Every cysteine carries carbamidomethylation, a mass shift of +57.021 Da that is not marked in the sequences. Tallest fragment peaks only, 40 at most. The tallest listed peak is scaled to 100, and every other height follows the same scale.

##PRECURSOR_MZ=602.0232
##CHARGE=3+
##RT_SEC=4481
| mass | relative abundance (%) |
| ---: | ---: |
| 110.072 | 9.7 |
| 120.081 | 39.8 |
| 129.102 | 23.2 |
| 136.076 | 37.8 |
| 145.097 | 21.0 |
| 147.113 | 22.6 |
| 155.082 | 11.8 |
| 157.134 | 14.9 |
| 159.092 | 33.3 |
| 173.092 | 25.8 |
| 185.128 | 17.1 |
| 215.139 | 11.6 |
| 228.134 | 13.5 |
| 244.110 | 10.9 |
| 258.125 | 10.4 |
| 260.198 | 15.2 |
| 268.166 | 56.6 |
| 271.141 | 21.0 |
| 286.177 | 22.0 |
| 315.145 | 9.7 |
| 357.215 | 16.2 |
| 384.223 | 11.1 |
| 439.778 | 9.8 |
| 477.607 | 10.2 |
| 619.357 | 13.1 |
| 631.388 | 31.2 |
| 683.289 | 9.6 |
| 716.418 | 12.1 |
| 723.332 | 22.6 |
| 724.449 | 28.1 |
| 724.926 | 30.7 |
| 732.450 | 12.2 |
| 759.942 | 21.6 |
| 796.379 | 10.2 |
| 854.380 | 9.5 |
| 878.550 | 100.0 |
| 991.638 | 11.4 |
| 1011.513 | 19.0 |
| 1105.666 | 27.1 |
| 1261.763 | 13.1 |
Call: ATLAWGVNLPAHTVIIK
Estimated confidence: near certain
PTMs: none; Elemental formula: C85H138N22O21; Theoretical neutral mass: 1803.0407 Da; Matched intensity: 71%; Source protein: U5 small nuclear ribonucleoprotein 200 kDa helicase (Snrnp200, Q6P4T2); Residues: 813-829; Species: Mus musculus; Neutral mass: 1803.048 Da
Matched peaks: 878.550 -> y8, 268.166 -> b3-H2O, 159.092 -> imm. W, 631.388 -> y12++, 1105.666 -> y10, 173.092 -> b2, 129.102 -> y1-H2O, 147.113 -> y1, 286.177 -> b3, 759.942 -> y14++, 145.097 -> a2, 271.141 -> int(GVN), 185.128 -> int(LA), 357.215 -> b4, 260.198 -> y2, 157.134 -> int(LA-CO), 228.134 -> int(NL), 619.357 -> int(PAHTVI), 1261.763 -> y12, 155.082 -> b2-H2O, 215.139 -> int(TL), 991.638 -> y9, 384.223 -> int(GVNL), 244.110 -> int(WG), 258.125 -> int(AW), 439.778 -> y8++, 110.072 -> imm. H, 315.145 -> int(AWG)

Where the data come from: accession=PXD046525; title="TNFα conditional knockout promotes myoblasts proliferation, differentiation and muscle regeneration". Taxonomy: Mus musculus. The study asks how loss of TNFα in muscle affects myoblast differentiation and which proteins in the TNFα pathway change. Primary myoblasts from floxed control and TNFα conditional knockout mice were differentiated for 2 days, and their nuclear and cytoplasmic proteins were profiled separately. Conditions of this sample: material: primary myoblasts; genotype: floxed control (Tnf flox); time: 2 days differentiation; extract: nuclear protein fraction. enzyme=trypsin. The peptide ions were fragmented by HCD; the mass spectrometer was Orbitrap Exploris 480.